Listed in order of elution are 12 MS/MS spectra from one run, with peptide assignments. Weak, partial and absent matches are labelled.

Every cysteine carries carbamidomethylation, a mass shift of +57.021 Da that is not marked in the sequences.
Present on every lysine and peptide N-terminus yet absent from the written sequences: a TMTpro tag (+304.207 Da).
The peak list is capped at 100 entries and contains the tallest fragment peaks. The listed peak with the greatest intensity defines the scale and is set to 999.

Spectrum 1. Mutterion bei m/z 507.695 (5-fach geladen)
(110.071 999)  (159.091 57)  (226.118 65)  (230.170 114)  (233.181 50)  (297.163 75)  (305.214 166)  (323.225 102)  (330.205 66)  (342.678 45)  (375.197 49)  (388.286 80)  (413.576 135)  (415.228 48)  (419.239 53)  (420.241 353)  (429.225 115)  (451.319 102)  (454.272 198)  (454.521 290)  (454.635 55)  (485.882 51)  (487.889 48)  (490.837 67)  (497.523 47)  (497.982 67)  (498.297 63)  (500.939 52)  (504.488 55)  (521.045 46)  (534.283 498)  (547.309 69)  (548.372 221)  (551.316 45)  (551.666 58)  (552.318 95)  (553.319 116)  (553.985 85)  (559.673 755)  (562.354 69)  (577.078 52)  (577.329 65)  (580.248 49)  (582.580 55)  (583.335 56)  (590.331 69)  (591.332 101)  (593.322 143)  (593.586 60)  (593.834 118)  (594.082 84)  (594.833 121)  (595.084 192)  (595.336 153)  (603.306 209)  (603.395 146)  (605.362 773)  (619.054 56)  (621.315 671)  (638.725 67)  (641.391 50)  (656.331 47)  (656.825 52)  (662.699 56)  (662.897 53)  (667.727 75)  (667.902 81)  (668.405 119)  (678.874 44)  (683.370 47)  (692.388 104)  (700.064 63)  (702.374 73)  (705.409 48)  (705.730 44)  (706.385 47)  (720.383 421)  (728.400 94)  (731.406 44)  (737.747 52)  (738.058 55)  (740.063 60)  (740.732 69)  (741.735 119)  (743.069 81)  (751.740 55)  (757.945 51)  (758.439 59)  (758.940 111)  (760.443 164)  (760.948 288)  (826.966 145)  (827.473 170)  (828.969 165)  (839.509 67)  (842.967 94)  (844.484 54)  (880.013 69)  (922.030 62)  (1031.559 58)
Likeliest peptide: DNSVHWERPQKPK selected as M+1
Match confidence: near certain, 99%
Molecular formula: C95[13C]21H184N26[15N]6O30 | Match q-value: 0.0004 | Taxon: Homo sapiens | Residues the ladder does not order: W6-E7, P9-Q10
Identified fragments: y1 at 451.319, y2 at 548.372, y3 2+ at 490.837, y5 2+ at 603.395, y6 3+ at 454.635, y8 3+ at 559.673, y9 3+ at 605.362, y12 3+ at 705.409, b1 at 420.241, b2 at 534.283, b3 at 621.315, b4 at 720.383, b5 2+ at 429.225, b11 3+ at 662.699, b3-H2O at 603.306, b4-H2O at 702.374, a3 at 593.322, a4 at 692.388, int PQ at 226.118, H immonium at 110.071, W immonium at 159.091, intact tag at 305.214

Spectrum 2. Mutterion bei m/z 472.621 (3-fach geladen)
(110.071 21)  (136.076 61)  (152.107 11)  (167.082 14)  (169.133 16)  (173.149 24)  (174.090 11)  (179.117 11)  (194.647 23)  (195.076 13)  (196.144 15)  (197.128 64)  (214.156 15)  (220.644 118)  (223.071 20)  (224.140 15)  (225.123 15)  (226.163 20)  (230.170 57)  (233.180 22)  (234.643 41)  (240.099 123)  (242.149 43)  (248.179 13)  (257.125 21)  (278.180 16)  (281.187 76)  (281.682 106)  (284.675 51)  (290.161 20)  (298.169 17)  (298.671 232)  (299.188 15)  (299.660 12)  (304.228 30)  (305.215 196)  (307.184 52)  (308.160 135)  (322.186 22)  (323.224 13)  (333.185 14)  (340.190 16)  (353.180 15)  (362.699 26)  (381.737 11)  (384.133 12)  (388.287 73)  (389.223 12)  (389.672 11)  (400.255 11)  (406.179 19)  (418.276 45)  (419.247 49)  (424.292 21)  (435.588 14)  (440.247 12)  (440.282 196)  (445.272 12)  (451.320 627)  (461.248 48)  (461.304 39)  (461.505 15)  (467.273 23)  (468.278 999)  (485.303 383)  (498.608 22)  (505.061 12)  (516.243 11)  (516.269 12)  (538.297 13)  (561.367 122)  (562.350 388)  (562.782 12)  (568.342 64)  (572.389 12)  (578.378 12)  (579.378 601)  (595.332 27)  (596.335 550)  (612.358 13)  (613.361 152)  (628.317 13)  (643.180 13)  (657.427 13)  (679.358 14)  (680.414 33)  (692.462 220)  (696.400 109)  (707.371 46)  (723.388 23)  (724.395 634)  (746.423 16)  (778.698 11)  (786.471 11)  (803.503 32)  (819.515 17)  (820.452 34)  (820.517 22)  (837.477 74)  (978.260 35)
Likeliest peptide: GPPGE(-h2o)IGAK
Match confidence: very likely, 90%
Molecular formula: C52[13C]14H108N12[15N]4O17 | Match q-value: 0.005 | Taxon: Homo sapiens | Residues the ladder does not order: G1-G4, G7-A8
Identified fragments: y1 at 451.320, y1 2+ at 226.163, y3 at 579.378, y4 at 692.462, b4 at 613.361, b5 at 724.395, b6 at 837.477, y3-H2O at 561.367, y3-NH3 at 562.350, y3-NH3 2+ at 281.682, y5-NH3 at 786.471, a5 at 696.400, int IGA at 242.149, int E(-h2o)IGA at 353.180, intact tag at 305.215

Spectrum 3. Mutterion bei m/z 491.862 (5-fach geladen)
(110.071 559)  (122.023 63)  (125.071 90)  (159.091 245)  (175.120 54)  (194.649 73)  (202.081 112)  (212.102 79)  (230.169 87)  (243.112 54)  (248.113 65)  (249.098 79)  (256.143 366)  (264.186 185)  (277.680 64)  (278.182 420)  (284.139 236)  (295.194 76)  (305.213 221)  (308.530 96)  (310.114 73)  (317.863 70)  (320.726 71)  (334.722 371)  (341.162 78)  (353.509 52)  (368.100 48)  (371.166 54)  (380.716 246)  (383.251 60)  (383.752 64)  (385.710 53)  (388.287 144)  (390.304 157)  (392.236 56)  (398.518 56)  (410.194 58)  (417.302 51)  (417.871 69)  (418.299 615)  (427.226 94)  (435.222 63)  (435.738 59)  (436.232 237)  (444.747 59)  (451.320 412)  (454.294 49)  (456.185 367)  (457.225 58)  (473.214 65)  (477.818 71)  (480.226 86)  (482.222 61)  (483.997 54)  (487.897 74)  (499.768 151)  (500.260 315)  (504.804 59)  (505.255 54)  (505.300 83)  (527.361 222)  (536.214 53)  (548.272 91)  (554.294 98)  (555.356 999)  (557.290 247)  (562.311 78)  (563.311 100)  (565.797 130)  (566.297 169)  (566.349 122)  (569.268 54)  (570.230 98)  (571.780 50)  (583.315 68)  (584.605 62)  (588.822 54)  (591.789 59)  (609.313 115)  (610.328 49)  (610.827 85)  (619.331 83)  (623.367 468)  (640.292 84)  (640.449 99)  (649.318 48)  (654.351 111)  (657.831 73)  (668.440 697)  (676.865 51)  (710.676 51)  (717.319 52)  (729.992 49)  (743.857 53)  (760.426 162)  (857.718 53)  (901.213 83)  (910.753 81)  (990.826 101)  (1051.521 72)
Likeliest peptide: LHIPWGDNSNQQHGDK selected as M+1
Match confidence: near certain, 99%
Molecular formula: C95[13C]14H166N28[15N]4O32 | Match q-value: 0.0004 | Taxon: Homo sapiens | Residues the ladder does not order: W5-G6, N10-Q11
Identified fragments: y1 at 451.320, y2 at 566.349, y3 at 623.367, y4 at 760.426, y4 2+ at 380.716, y5 2+ at 444.747, y7 2+ at 565.797, y8 2+ at 609.313, b1 at 418.299, b2 at 555.356, b2 2+ at 278.182, b3 at 668.440, b3 2+ at 334.722, b4 2+ at 383.251, b6 2+ at 504.804, b7 2+ at 562.311, b8 2+ at 619.331, y5-H2O 2+ at 435.738, y5-NH3 2+ at 436.232, y6-H2O 2+ at 499.768, y6-NH3 2+ at 500.260, y7-NH3 2+ at 557.290, b8-H2O 2+ at 610.328, b8-NH3 2+ at 610.827, a1 at 390.304, a2 at 527.361, a3 at 640.449, int NS at 202.081, int PW-CO at 256.143, int PW at 284.139, int HGD at 310.114, int PWG at 341.162, int NQQ at 371.166, int PWGD at 456.185, int PWGDN at 570.230, H immonium at 110.071, W immonium at 159.091, intact tag at 305.213, b4 2+ M+1 at 383.752, y7 2+ M+1 at 566.297

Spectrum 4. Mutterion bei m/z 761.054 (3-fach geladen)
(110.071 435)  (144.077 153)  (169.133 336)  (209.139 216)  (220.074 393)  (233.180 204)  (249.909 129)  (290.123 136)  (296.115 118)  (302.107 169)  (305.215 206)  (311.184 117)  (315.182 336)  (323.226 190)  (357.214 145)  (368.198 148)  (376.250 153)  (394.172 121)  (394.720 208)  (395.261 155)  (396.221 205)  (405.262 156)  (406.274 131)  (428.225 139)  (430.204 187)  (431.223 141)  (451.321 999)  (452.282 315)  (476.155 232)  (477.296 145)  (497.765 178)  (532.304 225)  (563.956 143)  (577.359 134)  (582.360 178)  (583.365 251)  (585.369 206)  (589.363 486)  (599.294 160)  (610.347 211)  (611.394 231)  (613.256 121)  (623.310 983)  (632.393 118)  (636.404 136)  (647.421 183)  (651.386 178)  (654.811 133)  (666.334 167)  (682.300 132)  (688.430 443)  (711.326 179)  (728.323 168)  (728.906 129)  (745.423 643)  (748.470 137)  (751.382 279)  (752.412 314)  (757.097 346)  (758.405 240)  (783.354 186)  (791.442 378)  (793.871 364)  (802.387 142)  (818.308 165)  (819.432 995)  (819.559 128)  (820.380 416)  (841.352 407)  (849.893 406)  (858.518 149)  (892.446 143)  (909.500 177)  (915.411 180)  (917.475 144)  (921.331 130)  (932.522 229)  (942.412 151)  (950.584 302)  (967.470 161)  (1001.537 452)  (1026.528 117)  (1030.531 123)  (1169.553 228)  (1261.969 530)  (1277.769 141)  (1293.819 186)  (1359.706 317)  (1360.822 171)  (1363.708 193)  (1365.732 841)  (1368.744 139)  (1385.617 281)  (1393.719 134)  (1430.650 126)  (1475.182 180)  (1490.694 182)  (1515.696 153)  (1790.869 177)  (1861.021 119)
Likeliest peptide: ASCPVLCSGNGQYMK selected as M+1
Match confidence: near certain, 99%
Molecular formula: C84[13C]14H160N22[15N]4O29S3 | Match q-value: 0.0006 | Taxon: Homo sapiens | Residues the ladder does not order: S2-C3, P4-V5, C7-Q12
Identified fragments: y1 at 451.321, y2 at 582.360, y3 at 745.423, b1 at 376.250, b3 at 623.310, b5 at 819.432, b6 at 932.522, a5 at 791.442, intact tag at 305.215, y2 M+1 at 583.365

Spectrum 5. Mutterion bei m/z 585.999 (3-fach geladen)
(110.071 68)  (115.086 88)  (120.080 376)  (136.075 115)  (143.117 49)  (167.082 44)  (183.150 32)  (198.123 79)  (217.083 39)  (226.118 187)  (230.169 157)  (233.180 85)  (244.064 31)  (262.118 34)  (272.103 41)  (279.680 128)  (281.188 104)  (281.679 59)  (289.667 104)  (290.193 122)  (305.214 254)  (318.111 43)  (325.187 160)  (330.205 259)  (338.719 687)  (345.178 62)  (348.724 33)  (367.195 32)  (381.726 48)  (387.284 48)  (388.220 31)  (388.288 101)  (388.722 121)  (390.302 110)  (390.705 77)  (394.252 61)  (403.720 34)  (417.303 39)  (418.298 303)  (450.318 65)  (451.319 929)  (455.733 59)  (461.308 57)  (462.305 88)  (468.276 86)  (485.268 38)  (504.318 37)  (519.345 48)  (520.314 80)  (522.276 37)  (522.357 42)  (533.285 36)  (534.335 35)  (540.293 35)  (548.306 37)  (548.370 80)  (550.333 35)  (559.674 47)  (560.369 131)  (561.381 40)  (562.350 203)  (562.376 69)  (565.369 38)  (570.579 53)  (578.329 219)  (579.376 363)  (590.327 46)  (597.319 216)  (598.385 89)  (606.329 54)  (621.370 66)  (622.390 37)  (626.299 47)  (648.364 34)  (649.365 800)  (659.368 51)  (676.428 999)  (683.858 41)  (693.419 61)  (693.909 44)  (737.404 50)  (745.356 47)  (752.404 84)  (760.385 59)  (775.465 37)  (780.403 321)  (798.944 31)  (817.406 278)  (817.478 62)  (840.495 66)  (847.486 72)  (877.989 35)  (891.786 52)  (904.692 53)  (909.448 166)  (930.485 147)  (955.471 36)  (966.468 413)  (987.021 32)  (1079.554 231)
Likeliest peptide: ICAMEGLPQK selected as M+1
Match confidence: near certain, 99%
Molecular formula: C64[13C]14H133N15[15N]4O21S2 | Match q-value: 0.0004 | Taxon: Homo sapiens | Residues the ladder does not order: none
Identified fragments: y1 at 451.319, y2 at 579.376, y2 2+ at 290.193, y3 at 676.428, y3 2+ at 338.719, b1 at 418.298, b2 at 578.329, b3 at 649.365, b4 at 780.403, b5 at 909.448, b6 at 966.468, b7 at 1079.554, y2-NH3 at 562.350, y2-NH3 2+ at 281.679, y3-NH3 2+ at 330.205, a1 at 390.302, a2 at 550.333, a3 at 621.370, precursor 2+ at 877.989, int PQ-CO at 198.123, int PQ at 226.118, int MEG at 318.111, intact tag at 305.214

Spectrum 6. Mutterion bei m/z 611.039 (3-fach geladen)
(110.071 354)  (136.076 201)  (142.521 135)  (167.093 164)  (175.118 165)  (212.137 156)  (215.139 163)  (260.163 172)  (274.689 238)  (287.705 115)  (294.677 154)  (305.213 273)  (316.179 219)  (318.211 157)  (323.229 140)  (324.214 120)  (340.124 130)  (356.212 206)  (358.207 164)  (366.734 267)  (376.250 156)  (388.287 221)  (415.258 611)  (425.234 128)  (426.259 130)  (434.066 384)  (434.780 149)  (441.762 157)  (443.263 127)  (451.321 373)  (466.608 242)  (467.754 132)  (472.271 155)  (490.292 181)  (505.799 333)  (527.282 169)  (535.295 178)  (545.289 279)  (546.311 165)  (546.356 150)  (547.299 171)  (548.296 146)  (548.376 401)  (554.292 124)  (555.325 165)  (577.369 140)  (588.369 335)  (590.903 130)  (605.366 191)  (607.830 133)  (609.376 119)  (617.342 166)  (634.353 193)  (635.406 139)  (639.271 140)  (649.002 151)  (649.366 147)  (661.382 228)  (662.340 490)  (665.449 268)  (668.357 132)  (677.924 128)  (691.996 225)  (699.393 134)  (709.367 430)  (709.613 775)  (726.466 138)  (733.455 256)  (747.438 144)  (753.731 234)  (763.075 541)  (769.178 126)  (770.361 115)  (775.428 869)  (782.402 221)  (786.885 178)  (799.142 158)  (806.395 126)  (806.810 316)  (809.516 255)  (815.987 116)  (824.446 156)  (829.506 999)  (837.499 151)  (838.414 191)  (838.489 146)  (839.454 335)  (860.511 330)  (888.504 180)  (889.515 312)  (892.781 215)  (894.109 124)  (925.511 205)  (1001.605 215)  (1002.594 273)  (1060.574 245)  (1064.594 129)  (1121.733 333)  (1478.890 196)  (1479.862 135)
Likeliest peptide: AGGGDLLLPPSPK selected as M+1
Match confidence: near certain, 99%
Molecular formula: C71[13C]14H142N16[15N]4O23 | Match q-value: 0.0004 | Taxon: Homo sapiens | Residues the ladder does not order: G4-D5
Identified fragments: y1 at 451.321, y2 at 548.376, y2 2+ at 274.689, y3 at 635.406, y3 2+ at 318.211, y4 2+ at 366.734, y5 at 829.506, y5 2+ at 415.258, b1 at 376.250, b3 at 490.292, b5 at 662.340, b6 at 775.428, b7 at 888.504, b8 at 1001.605, a5 at 634.353, a7 at 860.511, intact tag at 305.213, b7 M+1 at 889.515

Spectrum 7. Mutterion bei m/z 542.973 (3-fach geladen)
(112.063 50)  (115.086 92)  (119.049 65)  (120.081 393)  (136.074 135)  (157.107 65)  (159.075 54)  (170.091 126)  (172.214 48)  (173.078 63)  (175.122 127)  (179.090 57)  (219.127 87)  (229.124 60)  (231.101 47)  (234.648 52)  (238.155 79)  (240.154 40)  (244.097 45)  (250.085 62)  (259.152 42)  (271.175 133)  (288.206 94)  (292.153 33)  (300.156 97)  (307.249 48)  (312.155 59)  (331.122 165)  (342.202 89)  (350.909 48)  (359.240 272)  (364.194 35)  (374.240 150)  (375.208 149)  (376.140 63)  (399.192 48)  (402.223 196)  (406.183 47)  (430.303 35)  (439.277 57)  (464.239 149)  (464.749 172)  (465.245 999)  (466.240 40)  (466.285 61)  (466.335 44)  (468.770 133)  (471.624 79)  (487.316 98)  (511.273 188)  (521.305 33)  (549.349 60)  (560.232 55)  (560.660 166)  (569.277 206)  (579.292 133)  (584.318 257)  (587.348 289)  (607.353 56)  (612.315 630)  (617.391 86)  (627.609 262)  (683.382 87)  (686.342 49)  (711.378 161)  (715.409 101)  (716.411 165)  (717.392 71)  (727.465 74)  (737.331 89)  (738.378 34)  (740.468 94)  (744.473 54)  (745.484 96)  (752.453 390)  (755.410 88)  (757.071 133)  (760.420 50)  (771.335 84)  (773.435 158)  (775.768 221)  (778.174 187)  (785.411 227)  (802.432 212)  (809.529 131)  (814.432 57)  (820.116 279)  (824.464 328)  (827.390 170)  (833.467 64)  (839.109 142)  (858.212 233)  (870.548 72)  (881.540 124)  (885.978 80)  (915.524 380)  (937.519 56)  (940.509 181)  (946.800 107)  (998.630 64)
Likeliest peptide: CFVLSQDLAIR selected as M+1
Match confidence: near certain, 99%
Molecular formula: C66[13C]7H121N17[15N]2O20S | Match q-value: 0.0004 | Taxon: Homo sapiens | Residues the ladder does not order: D7-L8
Identified fragments: y1 at 175.122, y2 at 288.206, y3 at 359.240, y5 at 587.348, y6 at 715.409, y7 at 802.432, y8 at 915.524, b1 at 465.245, b2 at 612.315, b3 at 711.378, b4 at 824.464, y1-H2O at 157.107, y2-NH3 at 271.175, y7-NH3 at 785.411, a2 at 584.318, a3 at 683.382, int DLA at 300.156, int SQD at 331.122, F immonium at 120.081, y6 M+1 at 716.411

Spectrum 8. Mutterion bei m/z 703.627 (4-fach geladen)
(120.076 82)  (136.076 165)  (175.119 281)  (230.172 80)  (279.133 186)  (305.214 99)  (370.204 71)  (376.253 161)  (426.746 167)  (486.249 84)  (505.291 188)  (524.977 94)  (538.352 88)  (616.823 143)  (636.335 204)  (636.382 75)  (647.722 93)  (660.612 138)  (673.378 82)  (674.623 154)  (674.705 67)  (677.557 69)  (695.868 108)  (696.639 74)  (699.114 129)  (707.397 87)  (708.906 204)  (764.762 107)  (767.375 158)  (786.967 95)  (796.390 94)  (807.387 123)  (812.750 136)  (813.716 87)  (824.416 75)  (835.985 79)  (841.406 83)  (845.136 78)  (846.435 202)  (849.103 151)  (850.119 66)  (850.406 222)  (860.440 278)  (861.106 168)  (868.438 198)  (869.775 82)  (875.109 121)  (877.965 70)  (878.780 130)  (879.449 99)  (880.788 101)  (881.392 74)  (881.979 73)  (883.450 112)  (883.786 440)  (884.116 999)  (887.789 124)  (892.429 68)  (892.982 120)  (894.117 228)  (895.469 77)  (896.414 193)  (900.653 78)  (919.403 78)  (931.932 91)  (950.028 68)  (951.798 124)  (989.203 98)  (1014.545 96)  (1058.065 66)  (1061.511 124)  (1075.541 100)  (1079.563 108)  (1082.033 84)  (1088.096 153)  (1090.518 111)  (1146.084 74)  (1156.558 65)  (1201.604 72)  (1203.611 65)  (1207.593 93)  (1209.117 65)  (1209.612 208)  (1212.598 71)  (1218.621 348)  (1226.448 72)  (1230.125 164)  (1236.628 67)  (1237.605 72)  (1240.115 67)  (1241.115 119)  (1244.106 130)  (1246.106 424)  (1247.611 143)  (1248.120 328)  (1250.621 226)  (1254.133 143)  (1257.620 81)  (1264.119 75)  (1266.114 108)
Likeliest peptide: AEMMELNDRFASYIEKVR selected as M+1
Match confidence: near certain, 99%
Molecular formula: C111[13C]14H202N28[15N]4O36S2 | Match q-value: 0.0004 | Taxon: Homo sapiens | Residues the ladder does not order: L6-D8, F10-S12, I14-K16
Identified fragments: y1 at 175.119, y9 2+ at 708.906, y10 2+ at 786.967, y10 3+ at 524.977, y15 2+ at 1088.096, b1 at 376.253, b2 at 505.291, b3 at 636.335, b4 at 767.375, b5 at 896.414, b12 2+ at 850.406, b13 2+ at 931.932, b16 3+ at 846.435, b17 3+ at 879.449, y12-NH3 2+ at 892.982, y15-NH3 2+ at 1079.563, y17-H2O 2+ at 1209.117, y17-NH3 2+ at 1209.612, b12-H2O 2+ at 841.406, precursor-NH3 4+ at 699.114, Y immonium at 136.076, intact tag at 305.214

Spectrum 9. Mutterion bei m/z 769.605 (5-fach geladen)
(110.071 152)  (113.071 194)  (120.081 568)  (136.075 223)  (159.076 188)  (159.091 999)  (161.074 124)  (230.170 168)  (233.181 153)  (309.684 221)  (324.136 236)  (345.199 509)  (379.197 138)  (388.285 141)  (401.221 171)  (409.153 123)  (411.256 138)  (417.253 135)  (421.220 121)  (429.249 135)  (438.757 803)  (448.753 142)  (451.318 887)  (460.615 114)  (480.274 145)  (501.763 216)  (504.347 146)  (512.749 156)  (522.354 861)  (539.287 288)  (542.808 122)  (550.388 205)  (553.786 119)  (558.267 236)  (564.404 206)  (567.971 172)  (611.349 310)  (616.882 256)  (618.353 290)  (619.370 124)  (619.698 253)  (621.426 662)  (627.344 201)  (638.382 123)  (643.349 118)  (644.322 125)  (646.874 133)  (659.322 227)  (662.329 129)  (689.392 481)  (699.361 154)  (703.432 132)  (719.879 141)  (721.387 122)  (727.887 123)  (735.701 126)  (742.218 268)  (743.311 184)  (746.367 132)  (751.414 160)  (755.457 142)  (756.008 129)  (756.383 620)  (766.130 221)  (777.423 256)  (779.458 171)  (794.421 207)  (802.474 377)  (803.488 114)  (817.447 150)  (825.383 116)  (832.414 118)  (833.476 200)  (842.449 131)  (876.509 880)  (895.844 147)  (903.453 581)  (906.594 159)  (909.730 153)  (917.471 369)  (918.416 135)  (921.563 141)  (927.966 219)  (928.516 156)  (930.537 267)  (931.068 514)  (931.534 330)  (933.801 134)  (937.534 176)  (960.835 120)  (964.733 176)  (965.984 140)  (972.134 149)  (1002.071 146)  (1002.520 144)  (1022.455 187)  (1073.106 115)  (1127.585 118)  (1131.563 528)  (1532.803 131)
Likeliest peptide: ANQAIQM(ox)ACQSLGEPGCTQAQVLSAATIVAK selected as M+3
Match confidence: likely, 75%
Alternatives: ANQAIQMACQSLGEP(ox)GCTQAQVLSAATIVAK selected as M+3, long shot, 5%
These differ only in where the modification sits.
Identified fragments (top candidate): y1 at 451.318, y2 at 522.354, y3 at 621.426, y6 at 906.594, b3 at 618.353, b4 at 689.392, b5 at 802.474, b6 at 930.537, y2-H2O at 504.347, b8-NH3 at 1131.563, b6 M+1 at 931.534

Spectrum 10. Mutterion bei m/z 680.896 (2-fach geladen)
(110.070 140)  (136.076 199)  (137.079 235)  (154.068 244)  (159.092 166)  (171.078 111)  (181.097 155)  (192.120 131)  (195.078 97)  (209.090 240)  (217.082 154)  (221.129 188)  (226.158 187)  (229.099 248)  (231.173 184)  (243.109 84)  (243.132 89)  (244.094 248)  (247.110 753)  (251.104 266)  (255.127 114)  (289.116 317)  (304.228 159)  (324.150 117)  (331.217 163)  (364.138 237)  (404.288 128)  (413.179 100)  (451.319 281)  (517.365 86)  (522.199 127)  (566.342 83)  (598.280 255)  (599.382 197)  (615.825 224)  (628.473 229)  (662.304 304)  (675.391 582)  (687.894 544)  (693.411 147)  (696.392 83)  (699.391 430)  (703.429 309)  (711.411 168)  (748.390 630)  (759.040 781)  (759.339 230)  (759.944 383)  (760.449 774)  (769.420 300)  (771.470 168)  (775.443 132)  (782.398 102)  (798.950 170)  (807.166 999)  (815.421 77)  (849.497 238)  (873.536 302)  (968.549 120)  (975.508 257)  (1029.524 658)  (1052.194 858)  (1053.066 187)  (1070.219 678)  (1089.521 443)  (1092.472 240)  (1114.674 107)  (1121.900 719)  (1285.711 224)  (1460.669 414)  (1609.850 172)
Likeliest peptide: VLENILQPM
Match confidence: likely, 75%
Identified fragments: y2 at 247.110, b2 at 517.365, b4 at 760.449, b5 at 873.536, b7 at 1114.674, y2-H2O at 229.099

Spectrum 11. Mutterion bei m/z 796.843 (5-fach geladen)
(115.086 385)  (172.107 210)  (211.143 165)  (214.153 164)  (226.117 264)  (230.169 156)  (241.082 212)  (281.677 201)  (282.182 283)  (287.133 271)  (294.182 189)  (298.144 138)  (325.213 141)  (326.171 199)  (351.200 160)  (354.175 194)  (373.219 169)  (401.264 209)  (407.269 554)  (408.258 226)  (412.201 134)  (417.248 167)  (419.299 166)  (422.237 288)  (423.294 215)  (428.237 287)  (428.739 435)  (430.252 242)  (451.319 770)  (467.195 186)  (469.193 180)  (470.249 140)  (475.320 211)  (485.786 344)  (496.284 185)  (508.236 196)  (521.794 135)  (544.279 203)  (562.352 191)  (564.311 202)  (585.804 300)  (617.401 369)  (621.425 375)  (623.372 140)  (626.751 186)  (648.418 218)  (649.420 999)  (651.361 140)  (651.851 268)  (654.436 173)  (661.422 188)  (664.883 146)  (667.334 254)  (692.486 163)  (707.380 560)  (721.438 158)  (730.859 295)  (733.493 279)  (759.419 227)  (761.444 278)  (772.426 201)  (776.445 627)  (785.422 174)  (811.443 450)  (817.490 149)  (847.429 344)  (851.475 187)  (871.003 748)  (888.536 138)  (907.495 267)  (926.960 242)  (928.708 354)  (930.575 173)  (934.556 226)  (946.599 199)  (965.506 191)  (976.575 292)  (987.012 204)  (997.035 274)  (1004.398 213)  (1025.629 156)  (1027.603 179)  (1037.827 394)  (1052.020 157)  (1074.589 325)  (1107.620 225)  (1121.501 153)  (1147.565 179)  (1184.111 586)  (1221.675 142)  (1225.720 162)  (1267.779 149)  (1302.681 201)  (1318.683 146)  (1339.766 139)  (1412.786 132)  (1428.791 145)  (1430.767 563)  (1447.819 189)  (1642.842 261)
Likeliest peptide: VASVDMGPQQLPDGQSLPIPPVILAELGSDPTK selected as M+2
Match confidence: very likely, 90%
Molecular formula: C165[13C]14H295N39[15N]4O55S | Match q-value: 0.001 | Taxon: Homo sapiens | Residues the ladder does not order: V1-A2, G7-L11, P12-D13, G14-I19, P20-V22, A25-G28, S29-D30, P31-T32
Identified fragments: y1 at 451.319, y3 at 649.420, y3 2+ at 325.213, y5 at 851.475, y9 at 1221.675, y11 at 1447.819, y14 2+ at 871.003, b2 at 475.320, b3 at 562.352, b4 at 661.422, b5 at 776.445, b6 at 907.495, b11 at 1430.767, b13 at 1642.842, int PPV at 294.182, int LPD at 326.171, int PQQ at 354.175, int PVIL at 423.294, int PQQLP at 564.311, int PIPPVI at 617.401, int PVILAE at 623.372

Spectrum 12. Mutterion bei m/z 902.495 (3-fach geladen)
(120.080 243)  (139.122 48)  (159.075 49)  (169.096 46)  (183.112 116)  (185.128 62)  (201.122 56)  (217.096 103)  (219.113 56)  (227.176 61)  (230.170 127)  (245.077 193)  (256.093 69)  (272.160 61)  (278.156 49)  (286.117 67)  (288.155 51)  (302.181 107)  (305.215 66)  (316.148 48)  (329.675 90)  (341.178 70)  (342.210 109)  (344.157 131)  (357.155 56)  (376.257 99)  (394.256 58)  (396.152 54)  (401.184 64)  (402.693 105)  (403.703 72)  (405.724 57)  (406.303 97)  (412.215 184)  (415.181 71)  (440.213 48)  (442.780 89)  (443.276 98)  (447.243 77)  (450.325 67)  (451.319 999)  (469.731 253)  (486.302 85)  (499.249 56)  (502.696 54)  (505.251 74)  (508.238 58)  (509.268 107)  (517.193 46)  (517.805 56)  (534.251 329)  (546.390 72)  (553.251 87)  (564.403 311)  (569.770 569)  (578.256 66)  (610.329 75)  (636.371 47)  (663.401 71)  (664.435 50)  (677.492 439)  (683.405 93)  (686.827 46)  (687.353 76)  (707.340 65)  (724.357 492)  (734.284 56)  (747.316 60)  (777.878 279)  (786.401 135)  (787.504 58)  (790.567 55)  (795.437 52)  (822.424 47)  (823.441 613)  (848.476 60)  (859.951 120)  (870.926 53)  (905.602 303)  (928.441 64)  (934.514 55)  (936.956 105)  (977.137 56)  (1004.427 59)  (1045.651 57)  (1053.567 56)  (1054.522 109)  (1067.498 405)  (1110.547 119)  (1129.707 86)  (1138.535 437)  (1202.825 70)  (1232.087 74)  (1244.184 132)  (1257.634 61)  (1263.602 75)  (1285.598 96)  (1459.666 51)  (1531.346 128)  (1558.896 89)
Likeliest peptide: SSMNVDEAFSSLARDILLK selected as M+1
Match confidence: very likely, 90%
Molecular formula: C106[13C]14H200N26[15N]4O37S | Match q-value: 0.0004 | Taxon: Homo sapiens | Residues the ladder does not order: S1-M3, D6-E7, L12-R14
Identified fragments: y1 at 451.319, y2 at 564.403, y3 at 677.492, y4 at 790.567, y5 at 905.602, b3 at 610.329, b4 at 724.357, b5 at 823.441, b7 at 1067.498, b8 at 1138.535, b9 at 1285.598, b11 at 1459.666, y2-H2O at 546.390, b4-NH3 at 707.340, a5 at 795.437, a8 at 1110.547, int SLA at 272.160, int SSL at 288.155, int VDEA at 415.181, F immonium at 120.080, intact tag at 305.215

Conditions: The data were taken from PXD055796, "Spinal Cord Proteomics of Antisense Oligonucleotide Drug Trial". Organism(s): Homo sapiens. Experimental condition: run type: fraction series; material: spinal cord tissue; extract: high-pH reversed-phase peptide fraction; fraction: 05. Peptides were generated by digestion with trypsin. Mass spectrometer: Orbitrap Astral. Fragmentation method: HCD.